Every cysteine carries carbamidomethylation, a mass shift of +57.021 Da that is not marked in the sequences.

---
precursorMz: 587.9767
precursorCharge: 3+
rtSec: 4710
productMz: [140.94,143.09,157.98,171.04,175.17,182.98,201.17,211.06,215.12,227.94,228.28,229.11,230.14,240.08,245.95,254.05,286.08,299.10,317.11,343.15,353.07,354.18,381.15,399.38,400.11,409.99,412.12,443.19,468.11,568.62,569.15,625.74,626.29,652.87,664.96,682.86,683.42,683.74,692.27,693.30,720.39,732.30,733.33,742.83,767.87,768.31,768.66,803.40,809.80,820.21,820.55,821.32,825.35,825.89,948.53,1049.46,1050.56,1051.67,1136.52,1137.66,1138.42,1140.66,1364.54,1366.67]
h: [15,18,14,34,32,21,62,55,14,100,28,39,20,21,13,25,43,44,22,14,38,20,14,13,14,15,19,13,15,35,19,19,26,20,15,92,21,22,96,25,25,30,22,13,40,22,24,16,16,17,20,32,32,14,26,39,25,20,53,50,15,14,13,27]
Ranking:
1. LNAVDLSTQKETTWR - 0.99
Elemental formula: C76H124N22O26
Monoisotopic mass: 1760.9057 Da
Mass error: +1.5 ppm
Intensity explained: 47%
Backbone bonds with an ion: 10 of 14
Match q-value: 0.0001
Source protein: Olfactomedin-like protein 2B (Olfml2b, Q3V1G4)
Residues: 647-661
Protein's organism: Mus musculus
Measured neutral mass: 1760.908 Da
Residues whose order the peaks leave open: Q9-K10, E11-W14
Annotation:
b2 227.94
y5 692.27
y11 2+ 682.86
b2-NH3 211.06
y9 1136.52
b3 299.10
y13 2+ 767.87
y8 1049.46
y9 2+ 568.62
y1 175.17
y14 2+ 825.35
y12 2+ 732.30
b6 626.29
y7 948.53
y5 isotope 693.30
y8 isotope 1050.56
y7 3+ 317.11
y10 2+ 625.74
y6-NH3 803.40
b4-NH3 381.15
y2-H2O 343.15
y11 1364.54

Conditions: The analysed material came from Mus musculus. Protease for the digest: trypsin. Fragments were measured at unit resolution, so match them within 0.5 m/z.